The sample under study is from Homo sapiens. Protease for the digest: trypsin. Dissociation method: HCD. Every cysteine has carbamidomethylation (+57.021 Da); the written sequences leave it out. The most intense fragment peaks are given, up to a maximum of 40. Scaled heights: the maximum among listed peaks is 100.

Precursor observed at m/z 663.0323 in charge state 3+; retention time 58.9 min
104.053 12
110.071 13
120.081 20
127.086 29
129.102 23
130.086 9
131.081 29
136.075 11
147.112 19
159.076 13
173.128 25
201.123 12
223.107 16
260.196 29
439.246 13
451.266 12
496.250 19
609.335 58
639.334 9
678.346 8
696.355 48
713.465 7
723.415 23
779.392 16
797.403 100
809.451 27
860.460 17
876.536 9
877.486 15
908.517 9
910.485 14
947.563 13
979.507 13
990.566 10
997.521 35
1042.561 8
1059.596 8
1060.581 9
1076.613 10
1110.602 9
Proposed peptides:
1. SASLHLPK[+43.0058]LSITGTYDLK | good
Calculated monoisotopic mass: 1986.0786 Da | Mass error: -1.8 ppm | Share of listed intensity explained: 76% | Cleavages seen: 11 of 17 | Observed mass: 1986.075 Da
Interpreted peaks: 147.112 (y1), 260.196 (y2), 639.334 (y5), 696.355 (y6), 797.403 (y7), 910.485 (y8), 997.521 (y9), 1110.602 (y10), 159.076 (b2), 496.250 (b5), 609.335 (b6), 877.486 (b8), 439.246 (b8++), 990.566 (b9), 129.102 (y1-H2O), 130.086 (y1-NH3), 678.346 (y6-H2O), 779.392 (y7-H2O), 979.507 (y9-H2O), 860.460 (b8-NH3), 1059.596 (b10-H2O), 1060.581 (b10-NH3), 131.081 (a2), 173.128 (SL-CO internal), 201.123 (SL internal), 451.266 (SLHL internal), 110.071 (H immonium), 136.075 (Y immonium)